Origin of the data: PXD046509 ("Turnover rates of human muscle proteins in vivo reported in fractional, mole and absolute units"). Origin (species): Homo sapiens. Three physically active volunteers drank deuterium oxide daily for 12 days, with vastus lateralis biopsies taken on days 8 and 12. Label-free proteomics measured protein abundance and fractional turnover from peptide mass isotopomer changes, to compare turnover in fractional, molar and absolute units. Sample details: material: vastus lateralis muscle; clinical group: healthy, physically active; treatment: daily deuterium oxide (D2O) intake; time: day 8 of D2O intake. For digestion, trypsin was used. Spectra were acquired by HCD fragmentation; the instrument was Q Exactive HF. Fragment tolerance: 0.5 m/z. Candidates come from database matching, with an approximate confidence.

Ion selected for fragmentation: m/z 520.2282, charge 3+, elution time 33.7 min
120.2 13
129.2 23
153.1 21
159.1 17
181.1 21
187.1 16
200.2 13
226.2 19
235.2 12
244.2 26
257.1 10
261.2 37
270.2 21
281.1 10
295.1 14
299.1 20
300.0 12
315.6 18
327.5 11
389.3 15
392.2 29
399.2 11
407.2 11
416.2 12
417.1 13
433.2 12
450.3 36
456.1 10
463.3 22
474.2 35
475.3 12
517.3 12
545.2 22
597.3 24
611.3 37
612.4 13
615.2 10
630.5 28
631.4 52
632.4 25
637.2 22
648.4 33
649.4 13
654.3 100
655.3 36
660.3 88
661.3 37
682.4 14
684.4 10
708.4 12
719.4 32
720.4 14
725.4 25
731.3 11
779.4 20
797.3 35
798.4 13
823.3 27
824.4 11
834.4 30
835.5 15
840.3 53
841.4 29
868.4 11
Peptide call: (carb)-HPGDFGADAQGAMNK
Conf.: more likely than not
Observed mass: 1557.663 Da
Fragment matches:
- immonium F, 120.2
- a1, 153.1
- b1, 181.1
- y2, 261.2
- y3, 392.2
- b4, 450.3
- y4, 463.3
- b5, 597.3
- y6, 648.4
- y6 iso1, 649.4
- b6, 654.3
- b6 iso1, 655.3
- y7, 719.4
- y7 iso1, 720.4
- b7, 725.4
- y8, 834.4
- y8 iso1, 835.5
- b8, 840.3
- b8 iso1, 841.4